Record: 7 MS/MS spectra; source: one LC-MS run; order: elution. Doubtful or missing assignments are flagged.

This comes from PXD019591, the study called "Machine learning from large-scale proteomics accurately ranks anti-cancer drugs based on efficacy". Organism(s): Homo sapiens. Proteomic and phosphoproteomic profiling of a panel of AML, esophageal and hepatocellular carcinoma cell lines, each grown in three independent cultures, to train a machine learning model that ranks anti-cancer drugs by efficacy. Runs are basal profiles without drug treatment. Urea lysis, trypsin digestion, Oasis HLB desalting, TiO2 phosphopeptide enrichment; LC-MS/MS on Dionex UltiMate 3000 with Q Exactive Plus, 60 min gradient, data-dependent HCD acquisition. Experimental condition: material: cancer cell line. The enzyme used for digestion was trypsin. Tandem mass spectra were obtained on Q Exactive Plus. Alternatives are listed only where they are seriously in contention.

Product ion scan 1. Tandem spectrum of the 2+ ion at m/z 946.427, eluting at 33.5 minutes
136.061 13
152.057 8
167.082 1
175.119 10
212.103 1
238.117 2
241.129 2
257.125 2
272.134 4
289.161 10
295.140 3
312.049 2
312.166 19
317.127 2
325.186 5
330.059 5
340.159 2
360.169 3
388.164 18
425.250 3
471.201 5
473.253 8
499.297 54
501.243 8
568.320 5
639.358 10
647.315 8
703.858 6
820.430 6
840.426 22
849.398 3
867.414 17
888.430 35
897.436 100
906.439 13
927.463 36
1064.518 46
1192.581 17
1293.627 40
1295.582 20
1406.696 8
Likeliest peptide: AGAGMITQHSSNAS(ph)PINR
Chance of being right: 99%
Matched intensity: 78%
Bonds covered: 7 of 17
Protein: SAFB-like transcription modulator (SLTM, Q9NWH9)
Location: 989-1006
Measured neutral mass: 1890.839 Da
Residues the ladder does not order: A1-G4, T7-H9, S10-S14, P15-I16
Peak identities: precursor-H3PO4++ = 897.436; y4 = 499.297; y10-H3PO4 = 1064.518; y12-H3PO4 = 1293.627; y9-H3PO4 = 927.463; y8-H3PO4 = 840.426; b14-H3PO4 = 1295.582; b5 = 388.164; b9 = 867.414; y11-H3PO4 = 1192.581; y2 = 289.161; y1 = 175.119; y6-H3PO4 = 639.358; y12-H3PO4++ = 647.315; b6 = 501.243; a6 = 473.253; y13-H3PO4++ = 703.858; internal PIN = 325.186; y5-H3PO4 = 568.320; y2-NH3 = 272.134; b9-H2O = 849.398; a5 = 360.169; internal GAGM = 317.127; b4 = 257.125

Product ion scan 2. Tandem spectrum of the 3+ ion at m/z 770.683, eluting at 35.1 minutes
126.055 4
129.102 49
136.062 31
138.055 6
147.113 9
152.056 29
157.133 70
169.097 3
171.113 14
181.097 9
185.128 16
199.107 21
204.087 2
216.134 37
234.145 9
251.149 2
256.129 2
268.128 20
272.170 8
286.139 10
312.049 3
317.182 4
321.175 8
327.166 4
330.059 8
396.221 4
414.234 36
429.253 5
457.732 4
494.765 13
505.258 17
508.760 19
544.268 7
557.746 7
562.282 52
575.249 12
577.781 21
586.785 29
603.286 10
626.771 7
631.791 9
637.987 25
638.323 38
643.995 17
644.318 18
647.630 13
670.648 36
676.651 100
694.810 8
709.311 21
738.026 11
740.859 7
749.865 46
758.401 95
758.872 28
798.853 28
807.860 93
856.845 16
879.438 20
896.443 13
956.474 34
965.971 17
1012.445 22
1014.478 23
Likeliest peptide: ALPTSKPEGS(ph)LHSS(ph)PVGPSSSK
Chance of being right: 80%
Other possibilities: ALPTSKPEGS(ph)LHS(ph)SPVGPSSSK - 15%
Protein: Zinc finger CCCH domain-containing protein 4 (ZC3H4, Q9UPT8)
Location: 895-916
Measured neutral mass: 2309.027 Da
Peak identities, taking the likeliest candidate: y8 = 758.401; y16-H3PO4++ = 807.860; a2 = 157.133; y6 = 562.282; y1-H2O = 129.102; y2-H2O = 216.134; internal PTSK = 414.234; y20-H3PO4++ = 1014.478; y20+++ = 709.311; internal PTS-H2O = 268.128; y7-NH3 = 644.318; y5 = 505.258; y16++ = 856.845; b2 = 185.128; y11++ = 575.249; precursor-H3PO4+++ = 738.026; internal PTS = 286.139; y1 = 147.113; y12++ = 631.791; y2 = 234.145; y14-H3PO4++ = 694.810; y3 = 321.175; y6-H2O = 544.268; internal TSK = 317.182; y10-H3PO4++ = 457.732

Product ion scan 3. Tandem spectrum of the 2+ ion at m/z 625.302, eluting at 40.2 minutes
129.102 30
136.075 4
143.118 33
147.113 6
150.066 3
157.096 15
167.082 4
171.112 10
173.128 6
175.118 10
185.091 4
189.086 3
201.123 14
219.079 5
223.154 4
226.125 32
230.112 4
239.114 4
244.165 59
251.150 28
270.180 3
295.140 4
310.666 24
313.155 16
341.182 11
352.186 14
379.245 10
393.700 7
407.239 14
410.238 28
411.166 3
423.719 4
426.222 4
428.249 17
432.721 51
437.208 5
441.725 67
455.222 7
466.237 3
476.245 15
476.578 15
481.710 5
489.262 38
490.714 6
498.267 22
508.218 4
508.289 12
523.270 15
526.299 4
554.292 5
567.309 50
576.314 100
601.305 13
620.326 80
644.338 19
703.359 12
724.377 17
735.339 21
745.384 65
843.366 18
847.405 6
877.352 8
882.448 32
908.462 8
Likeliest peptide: GVLHTFS(ph)PSPK
Chance of being right: 65%
Other possibilities: GVLHTFSPS(ph)PK - 35%
Protein: Transcriptional repressor p66-alpha (GATAD2A, Q86YP4)
Location: 540-550
Measured neutral mass: 1248.589 Da
Peak identities, taking the likeliest candidate: precursor-H3PO4++ = 576.314; y8-H3PO4++ = 441.725; y7-H3PO4 = 745.384; y2 = 244.165; y8-H3PO4 = 882.448; a2 = 129.102; y4-H2O = 410.238; internal LH = 251.150; y9-H3PO4++ = 498.267; y6-H3PO4 = 644.338; y7 = 843.366; y4 = 428.249; b7-H3PO4 = 724.377; b2 = 157.096; b4 = 407.239; b5 = 508.289; a4 = 379.245; b9-H3PO4 = 908.462; y1 = 147.113; y8++ = 490.714; y8-H2O++ = 481.710; internal LH-CO = 223.154; internal HT = 239.114; internal PS-H2O = 167.082; internal PS = 185.091; b3 = 270.180

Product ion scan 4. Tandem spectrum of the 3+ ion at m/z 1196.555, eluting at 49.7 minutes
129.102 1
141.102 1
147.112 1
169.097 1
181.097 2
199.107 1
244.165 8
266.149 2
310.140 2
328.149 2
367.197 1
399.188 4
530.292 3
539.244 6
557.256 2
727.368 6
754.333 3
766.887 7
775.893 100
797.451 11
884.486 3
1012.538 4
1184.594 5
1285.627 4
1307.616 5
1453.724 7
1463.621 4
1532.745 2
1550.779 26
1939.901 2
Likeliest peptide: TSS(ph)VVEEHFQASVSPTEAAPPATGDQSPGLGTQPK
Chance of being right: 20%
Other possibilities: TS(ph)SVVEEHFQASVSPTEAAPPATGDQSPGLGTQPK - 20%; TSSVVEEHFQASVS(ph)PTEAAPPATGDQSPGLGTQPK - 20%; T(ph)SSVVEEHFQASVSPTEAAPPATGDQSPGLGTQPK - 15%
Measured neutral mass: 3586.643 Da
Peak identities, taking the likeliest candidate: y16++ = 775.893; y16 = 1550.779; y8 = 797.451; y2 = 244.165; y16-H2O++ = 766.887; y15 = 1453.724; internal PPATGD = 539.244; y15++ = 727.368; y12 = 1184.594; y10 = 1012.538; y13 = 1285.627; b13-H2O = 1463.621; internal PTEA = 399.188; y9 = 884.486; y5 = 530.292; b19-H3PO4 = 1939.901; internal PTE = 328.149; internal APP = 266.149; internal PTE-H2O = 310.140; internal PT-H2O = 181.097; internal PPAT = 367.197; internal PT = 199.107; y1-H2O = 129.102; internal AP = 169.097; internal AP-CO = 141.102; y1 = 147.112

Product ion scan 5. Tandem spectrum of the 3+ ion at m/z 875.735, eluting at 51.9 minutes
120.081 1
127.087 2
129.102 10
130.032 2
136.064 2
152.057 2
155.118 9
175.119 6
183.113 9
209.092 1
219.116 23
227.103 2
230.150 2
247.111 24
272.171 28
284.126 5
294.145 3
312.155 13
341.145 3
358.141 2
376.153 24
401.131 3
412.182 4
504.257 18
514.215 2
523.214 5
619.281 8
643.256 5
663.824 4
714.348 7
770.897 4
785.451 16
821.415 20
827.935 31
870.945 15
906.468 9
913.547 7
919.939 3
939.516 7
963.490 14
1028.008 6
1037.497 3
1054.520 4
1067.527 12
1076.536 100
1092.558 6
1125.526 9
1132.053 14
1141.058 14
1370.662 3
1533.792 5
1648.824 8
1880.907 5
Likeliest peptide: M(ox)VEPENAVTITPLRPEDDYS(ph)PR
Chance of being right: 99%
Matched intensity: 68%
Bonds covered: 5 of 21
Protein: Protein scribble homolog (SCRIB, Q14160)
Location: 816-837
Measured neutral mass: 2624.183 Da
Residues the ladder does not order: M1-V2, P4-A7, V8-S20
Peak identities: y19-H3PO4++ = 1076.536; y2 = 272.171; b3 = 376.153; b2 = 247.111; a2 = 219.116; y14-H3PO4++ = 821.415; y4-H3PO4 = 504.257; y15-H3PO4++ = 870.945; y20-H3PO4++ = 1141.058; y17-H3PO4++ = 963.490; b3-CH4SO = 312.155; y16-H3PO4++ = 906.468; b2-CH4SO = 183.113; y19++ = 1125.526; y5-H3PO4 = 619.281; y12-H3PO4++ = 714.348; y1 = 175.119; y18-H3PO4++ = 1028.008; y13-H3PO4++ = 770.897; y11-H3PO4++ = 663.824; internal PENA = 412.182; y15++ = 919.939; internal PEN = 341.145; internal EP = 227.103; b3-H2O = 358.141; internal EP-H2O = 209.092

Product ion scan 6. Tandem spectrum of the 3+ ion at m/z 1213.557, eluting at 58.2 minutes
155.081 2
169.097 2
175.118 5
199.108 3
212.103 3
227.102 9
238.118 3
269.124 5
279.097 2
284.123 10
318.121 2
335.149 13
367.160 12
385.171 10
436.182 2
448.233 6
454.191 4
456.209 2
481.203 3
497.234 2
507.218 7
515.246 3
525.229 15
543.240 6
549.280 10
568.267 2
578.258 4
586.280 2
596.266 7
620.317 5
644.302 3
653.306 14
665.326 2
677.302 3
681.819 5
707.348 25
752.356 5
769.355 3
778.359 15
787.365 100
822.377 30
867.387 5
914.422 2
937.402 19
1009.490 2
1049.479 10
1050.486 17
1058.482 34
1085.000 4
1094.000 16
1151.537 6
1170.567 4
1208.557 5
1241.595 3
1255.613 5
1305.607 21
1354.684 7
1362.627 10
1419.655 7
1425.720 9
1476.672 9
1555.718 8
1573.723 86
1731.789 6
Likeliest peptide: LAS(ph)PSGSTSSGLEVVAPEGTSAPGGGPGTLDDSATIC(cam)R
Chance of being right: 40%
Other possibilities: LASPSGS(ph)TSSGLEVVAPEGTSAPGGGPGTLDDSATIC(cam)R - 15%; LASPSGSTS(ph)SGLEVVAPEGTSAPGGGPGTLDDSATIC(cam)R - 10%; LASPS(ph)GSTSSGLEVVAPEGTSAPGGGPGTLDDSATIC(cam)R - 10%
Measured neutral mass: 3637.649 Da
Peak identities, taking the likeliest candidate: y16++ = 787.365; y16 = 1573.723; y22++ = 1058.482; y7 = 822.377; y6 = 707.348; y12 = 1305.607; y8 = 937.402; y9 = 1050.486; y23++ = 1094.000; y16-H2O++ = 778.359; y12++ = 653.306; y2 = 335.149; y4 = 549.280; internal PEGT = 385.171; y22-H2O++ = 1049.479; y13 = 1362.627; internal PEG = 284.123; internal PE = 227.102; b16-H3PO4 = 1425.720; y15 = 1476.672; y16-H2O = 1555.718; y14 = 1419.655; b15-H3PO4 = 1354.684; y11-NH3++ = 596.266; y10 = 1151.537; y3 = 448.233; internal PEGTSA = 543.240; y18 = 1731.789; y13++ = 681.819; y5 = 620.317; y11 = 1208.557; b14-H3PO4 = 1255.613; y1 = 175.118; internal PGGG = 269.124; y23-H2O++ = 1085.000; y12-H2O++ = 644.302; internal PE-CO = 199.108; internal PGG = 212.103; b11-H3PO4 = 914.422; internal PG = 155.081; y2-NH3 = 318.121; internal AP = 169.097

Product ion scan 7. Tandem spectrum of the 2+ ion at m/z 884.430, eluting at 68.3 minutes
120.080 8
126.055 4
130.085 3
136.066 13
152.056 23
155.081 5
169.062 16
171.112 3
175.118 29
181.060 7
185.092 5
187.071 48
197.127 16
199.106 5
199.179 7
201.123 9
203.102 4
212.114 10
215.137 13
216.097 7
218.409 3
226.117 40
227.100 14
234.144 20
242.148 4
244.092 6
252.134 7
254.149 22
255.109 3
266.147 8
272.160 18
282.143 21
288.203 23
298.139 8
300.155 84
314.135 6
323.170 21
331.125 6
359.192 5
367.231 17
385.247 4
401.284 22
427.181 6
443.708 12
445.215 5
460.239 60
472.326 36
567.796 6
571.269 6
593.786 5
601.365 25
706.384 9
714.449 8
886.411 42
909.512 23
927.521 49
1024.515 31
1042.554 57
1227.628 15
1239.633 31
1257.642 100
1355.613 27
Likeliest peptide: EGLISQDGS(ph)SLEALLR
Chance of being right: 60%
Other possibilities: EGLISQDGSS(ph)LEALLR - 40%
Protein: Zinc finger protein ubi-d4 (DPF2, Q92785)
Location: 109-124
Measured neutral mass: 1766.845 Da
Peak identities, taking the likeliest candidate: y12-H3PO4 = 1257.642; b3 = 300.155; y10-H3PO4 = 1042.554; y9-H3PO4 = 927.521; b2 = 187.071; y4 = 472.326; y1 = 175.118; y12 = 1355.613; y5 = 601.365; y2 = 288.203; y3 = 401.284; b3-H2O = 282.143; a3 = 272.160; b2-H2O = 169.062; internal IS = 201.123; y6 = 714.449; internal SQ = 216.097; internal SQD = 331.125; internal QD = 244.092; internal GL = 171.112